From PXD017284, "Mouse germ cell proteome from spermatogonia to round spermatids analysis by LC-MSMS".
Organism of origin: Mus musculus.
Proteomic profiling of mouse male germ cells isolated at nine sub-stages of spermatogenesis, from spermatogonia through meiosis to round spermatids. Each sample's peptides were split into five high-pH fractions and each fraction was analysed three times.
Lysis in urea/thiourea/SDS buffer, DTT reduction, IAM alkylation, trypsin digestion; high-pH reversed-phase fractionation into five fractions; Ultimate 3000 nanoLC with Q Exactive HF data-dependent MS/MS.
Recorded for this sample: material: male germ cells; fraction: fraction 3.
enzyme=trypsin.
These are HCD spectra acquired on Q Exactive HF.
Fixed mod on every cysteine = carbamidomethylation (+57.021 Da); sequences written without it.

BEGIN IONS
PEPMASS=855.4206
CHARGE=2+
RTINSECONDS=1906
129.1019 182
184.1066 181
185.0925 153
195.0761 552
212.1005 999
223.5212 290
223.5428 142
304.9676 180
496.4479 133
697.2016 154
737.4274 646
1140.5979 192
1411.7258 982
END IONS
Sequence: NPSPSSGASTSPPGPTLR
Confidence: 0.60
Other contenders: other 0.40
Precursor neutral mass: 1708.827 Da
Fragment assignments:
184.1066 → a2
185.0925 → internal-PS
195.0761 → b2-NH3
212.1005 → b2
737.4274 → y7
1140.5979 → y12
1411.7258 → y15